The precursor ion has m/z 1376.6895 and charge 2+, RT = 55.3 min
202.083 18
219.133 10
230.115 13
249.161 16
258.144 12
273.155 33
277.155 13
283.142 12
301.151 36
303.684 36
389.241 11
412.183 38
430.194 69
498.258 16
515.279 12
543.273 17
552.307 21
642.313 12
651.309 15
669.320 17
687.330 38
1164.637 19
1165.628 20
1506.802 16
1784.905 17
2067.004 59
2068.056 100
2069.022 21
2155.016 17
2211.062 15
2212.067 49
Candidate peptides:
- SGGVELGSPNAYDNNIRNLTQYLGSL - highly likely
Modified residues: none; Calculated mass: 2751.3464 Da; Backbone bonds with an ion: 9 of 25; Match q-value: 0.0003; From protein: Uncharacterized protein (WS90_26100, A0A104A7F0); Residues: 142-167; Observed mass: 2751.364 Da
Assigned peaks: 430.194: b5; 412.183: b5-H2O; 687.330: b8; 301.151: b4; 273.155: a4; 552.307: y5; 1164.637: y10; 202.083: b3; 669.320: b8-H2O; 543.273: b6; 258.144: y3-H2O; 283.142: b4-H2O; 515.279: a6; 389.241: y4; 219.133: y2

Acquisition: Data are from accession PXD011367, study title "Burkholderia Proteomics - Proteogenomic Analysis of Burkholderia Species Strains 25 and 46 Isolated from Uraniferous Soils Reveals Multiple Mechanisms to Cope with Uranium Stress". Source species: Burkholderia sp. H5.7(2011). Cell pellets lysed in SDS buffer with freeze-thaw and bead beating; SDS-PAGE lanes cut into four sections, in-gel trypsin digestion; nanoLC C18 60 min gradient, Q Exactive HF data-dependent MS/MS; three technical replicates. Sample conditions: strain: SRS-46; genome: SAMN08567954; material: cells; treatment: untreated (no uranium); dose: 0 µM uranium; time: 1 day; medium: 4 M medium with 0.04% yeast extract. Peptides were generated by digestion with trypsin.